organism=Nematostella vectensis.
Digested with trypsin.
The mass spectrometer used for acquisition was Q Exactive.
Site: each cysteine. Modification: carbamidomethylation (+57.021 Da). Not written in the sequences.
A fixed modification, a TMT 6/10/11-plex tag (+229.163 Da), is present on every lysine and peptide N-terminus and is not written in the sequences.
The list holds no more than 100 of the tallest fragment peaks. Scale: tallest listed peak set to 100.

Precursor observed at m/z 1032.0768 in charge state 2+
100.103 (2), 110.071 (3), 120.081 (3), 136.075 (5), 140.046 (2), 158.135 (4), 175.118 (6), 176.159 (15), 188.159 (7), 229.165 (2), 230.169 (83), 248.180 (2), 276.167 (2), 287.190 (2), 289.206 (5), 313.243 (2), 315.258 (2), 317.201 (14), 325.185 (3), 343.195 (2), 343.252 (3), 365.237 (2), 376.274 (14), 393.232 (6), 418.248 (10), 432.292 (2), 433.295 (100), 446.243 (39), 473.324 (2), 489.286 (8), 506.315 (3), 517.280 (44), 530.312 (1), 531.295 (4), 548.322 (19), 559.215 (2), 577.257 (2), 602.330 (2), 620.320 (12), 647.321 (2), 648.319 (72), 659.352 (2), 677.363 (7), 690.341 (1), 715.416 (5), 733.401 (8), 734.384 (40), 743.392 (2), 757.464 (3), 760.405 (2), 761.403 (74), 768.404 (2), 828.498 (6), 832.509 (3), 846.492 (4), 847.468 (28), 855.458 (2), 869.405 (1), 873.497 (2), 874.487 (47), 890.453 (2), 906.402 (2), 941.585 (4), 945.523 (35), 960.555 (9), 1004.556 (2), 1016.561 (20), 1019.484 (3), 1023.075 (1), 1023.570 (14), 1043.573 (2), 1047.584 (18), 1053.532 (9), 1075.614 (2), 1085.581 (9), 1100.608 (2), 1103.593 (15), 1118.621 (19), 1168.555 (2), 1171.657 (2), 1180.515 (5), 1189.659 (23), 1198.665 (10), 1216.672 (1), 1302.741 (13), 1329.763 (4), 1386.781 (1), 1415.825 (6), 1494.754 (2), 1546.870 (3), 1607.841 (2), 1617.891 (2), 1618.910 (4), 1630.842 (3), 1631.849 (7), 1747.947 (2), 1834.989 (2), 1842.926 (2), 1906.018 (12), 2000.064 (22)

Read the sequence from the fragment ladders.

Charge 2+ and m/z 1032.0768 put the neutral mass of the precursor at 2062.139 Da.

y ladder, starting at 19.018 for water plus a proton, read from the C-terminus:
y1 376.274: +357.256 = K(+229.16)
y2 433.295: +57.021 = G
y3 548.322: +115.027 = D
y4 677.363: +129.041 = E
y5 734.384: +57.021 = G
y6 847.468: +113.084 = L/I
y7 960.555: +113.087 = L/I
y8 1047.584: +87.029 = S
y9 1118.621: +71.037 = A
y10 1189.659: +71.038 = A
y11 1302.741: +113.082 = L/I
y12 1415.825: +113.084 = L/I
y13 1546.870: +131.045 = M
y14 1617.891: +71.021 = A
Last y ion to whole peptide (MH+): 445.26 = a gap, perhaps D + T, or E + S, after taking off the terminal +229.16

Beginning at a proton (1.007), read the b ions from the N-terminus:
b1 317.201: +316.194 = S with the terminal +229.16
b2 446.243: +129.042 = E
b3 517.280: +71.037 = A
b4 648.319: +131.039 = M
b5 761.403: +113.084 = L/I
b6 874.487: +113.084 = L/I
b7 945.523: +71.036 = A
b8 1016.561: +71.038 = A
b9 1103.593: +87.032 = S
b10 1216.672: +113.079 = L/I
b11 1329.763: +113.091 = L/I
b12 1386.781: +57.018 = G
b14 1630.842: +244.061 = a gap, perhaps D + E
The whole peptide (MH+ - H2O) lies 414.29 above the last b ion, matching a gap, perhaps G + K(+229.16)

Peptide matched to the spectrum: SEAMLLAASIIGEDGK, computed mass 2062.139 Da. Note that the steps do not separate L from I.

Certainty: very high
Matched peaks:
mz,ion
230.17,cleaved tag
289.21,a1
317.20,b1
343.20,internal LAAS
376.27,y1
418.25,a2
433.30,y2
446.24,b2
489.29,a3
517.28,b3
530.31,y3-H2O
531.30,y3-NH3
548.32,y3
648.32,b4
659.35,y4-H2O
677.36,y4
734.38,y5
743.39,b5-H2O
761.40,b5
846.49,a6
847.47,y6
874.49,b6
945.52,b7
960.56,y7
1016.56,b8
1023.08,precursor-H2O(2+)
1047.58,y8
1085.58,b9-H2O
1100.61,y9-H2O
1103.59,b9
1118.62,y9
1171.66,y10-H2O
1189.66,y10
1198.67,b10-H2O
1216.67,b10
1302.74,y11
1329.76,b11
1386.78,b12
1415.83,y12
1546.87,y13
1617.89,y14
1630.84,b14